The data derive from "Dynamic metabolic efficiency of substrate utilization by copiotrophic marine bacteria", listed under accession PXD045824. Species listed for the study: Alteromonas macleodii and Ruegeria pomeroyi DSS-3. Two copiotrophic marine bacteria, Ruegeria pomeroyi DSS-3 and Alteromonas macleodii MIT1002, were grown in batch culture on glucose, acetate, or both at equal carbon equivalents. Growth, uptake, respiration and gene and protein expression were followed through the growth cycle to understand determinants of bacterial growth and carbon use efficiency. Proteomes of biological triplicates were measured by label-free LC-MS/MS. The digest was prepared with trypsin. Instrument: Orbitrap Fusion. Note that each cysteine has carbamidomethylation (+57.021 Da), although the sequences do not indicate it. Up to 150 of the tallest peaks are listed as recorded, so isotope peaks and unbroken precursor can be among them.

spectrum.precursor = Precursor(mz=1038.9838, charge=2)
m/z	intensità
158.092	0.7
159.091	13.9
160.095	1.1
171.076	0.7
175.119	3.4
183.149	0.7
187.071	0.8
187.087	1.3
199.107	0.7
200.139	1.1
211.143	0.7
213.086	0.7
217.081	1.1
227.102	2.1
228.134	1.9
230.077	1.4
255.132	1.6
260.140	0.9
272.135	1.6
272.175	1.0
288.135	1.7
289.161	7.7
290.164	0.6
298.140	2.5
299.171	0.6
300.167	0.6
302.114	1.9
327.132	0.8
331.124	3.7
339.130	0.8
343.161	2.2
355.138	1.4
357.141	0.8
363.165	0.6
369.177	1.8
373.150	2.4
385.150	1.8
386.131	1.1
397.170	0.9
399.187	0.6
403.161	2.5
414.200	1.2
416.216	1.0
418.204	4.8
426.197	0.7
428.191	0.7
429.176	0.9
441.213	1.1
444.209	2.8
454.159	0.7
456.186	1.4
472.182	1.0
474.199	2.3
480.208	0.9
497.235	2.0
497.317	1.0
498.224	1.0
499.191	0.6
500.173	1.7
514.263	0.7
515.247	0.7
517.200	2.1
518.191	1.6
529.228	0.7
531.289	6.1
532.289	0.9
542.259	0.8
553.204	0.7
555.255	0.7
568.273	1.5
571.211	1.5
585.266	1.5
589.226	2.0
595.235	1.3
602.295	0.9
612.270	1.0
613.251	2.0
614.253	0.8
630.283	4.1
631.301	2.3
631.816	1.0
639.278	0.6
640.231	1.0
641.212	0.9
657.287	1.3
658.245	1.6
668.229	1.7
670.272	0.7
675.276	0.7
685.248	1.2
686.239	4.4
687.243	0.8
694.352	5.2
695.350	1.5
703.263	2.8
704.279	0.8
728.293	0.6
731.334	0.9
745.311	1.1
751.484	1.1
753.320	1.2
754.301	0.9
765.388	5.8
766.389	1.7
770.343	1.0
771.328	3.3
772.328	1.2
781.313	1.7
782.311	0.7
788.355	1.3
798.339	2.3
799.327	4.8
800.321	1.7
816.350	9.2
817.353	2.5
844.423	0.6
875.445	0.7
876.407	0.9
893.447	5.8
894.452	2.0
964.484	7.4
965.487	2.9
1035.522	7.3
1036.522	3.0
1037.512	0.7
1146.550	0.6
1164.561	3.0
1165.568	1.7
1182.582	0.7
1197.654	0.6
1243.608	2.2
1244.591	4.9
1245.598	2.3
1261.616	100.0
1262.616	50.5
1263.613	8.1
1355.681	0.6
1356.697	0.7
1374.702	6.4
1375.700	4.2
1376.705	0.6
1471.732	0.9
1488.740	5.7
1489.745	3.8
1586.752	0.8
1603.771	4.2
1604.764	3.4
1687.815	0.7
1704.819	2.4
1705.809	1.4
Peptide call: ADWTDNLPEAAQAYLENR (prob. 0.99)
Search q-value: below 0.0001; Protein match: Glutamine synthetase family protein (SPO1300, Q5LTW2); Position in protein: 2-19; Protein's organism: Ruegeria pomeroyi
Peak annotations:
| m/z | ion |
|---|---|
| 158.092 | y1-17 |
| 159.091 | imm(W) |
| 160.095 | imm(W)+i |
| 175.119 | y1 |
| 183.149 | int LP-28 |
| 187.071 | b2 |
| 199.107 | int PE-28 |
| 200.139 | int NL-28 |
| 211.143 | int LP |
| 217.081 | int TD |
| 227.102 | int PE |
| 228.134 | int NL |
| 230.077 | int DN |
| 260.140 | int WT-28 |
| 272.135 | y2-17 |
| 288.135 | int WT |
| 289.161 | y2 |
| 290.164 | y2+i |
| 298.140 | int PEA |
| 302.114 | int DW |
| 331.124 | int TDN |
| 343.161 | int DNL |
| 355.138 | b3-18 |
| 363.165 | int QAY |
| 369.177 | int PEAA |
| 373.150 | b3 |
| 385.150 | int DWT-18 |
| 403.161 | int DWT |
| 418.204 | y3 |
| 444.209 | int TDNL |
| 456.186 | b4-18 |
| 474.199 | b4 |
| 497.235 | int PEAAQ |
| 514.263 | y4-17 |
| 517.200 | int WTDN |
| 518.191 | int DWTD |
| 531.289 | y4 |
| 532.289 | y4+i |
| 568.273 | int PEAAQA |
| 571.211 | b5-18 |
| 589.226 | b5 |
| 675.276 | a6 |
| 686.239 | b6-17 |
| 687.243 | b6-17+i |
| 694.352 | y5 |
| 695.350 | y5+i |
| 703.263 | b6 |
| 765.388 | y6 |
| 766.389 | y6+i |
| 788.355 | a7 |
| 798.339 | b7-18 |
| 799.327 | b7-17 |
| 816.350 | b7 |
| 817.353 | b7+i |
| 875.445 | y7-18 |
| 893.447 | y7 |
| 894.452 | y7+i |
| 964.484 | y8 |
| 965.487 | y8+i |
| 1035.522 | y9 |
| 1036.522 | y9+i |
| 1146.550 | y10-18 |
| 1164.561 | y10 |
| 1165.568 | y10+i |
| 1243.608 | y11-18 |
| 1244.591 | y11-17 |
| 1245.598 | y11-17+i |
| 1261.616 | y11 |
| 1262.616 | y11+i |
| 1263.613 | y11+2i |
| 1356.697 | y12-18 |
| 1374.702 | y12 |
| 1375.700 | y12+i |
| 1376.705 | y12+2i |
| 1488.740 | y13 |
| 1489.745 | y13+i |
| 1586.752 | y14-17 |
| 1603.771 | y14 |
| 1604.764 | y14+i |
| 1704.819 | y15 |
| 1705.809 | y15+i |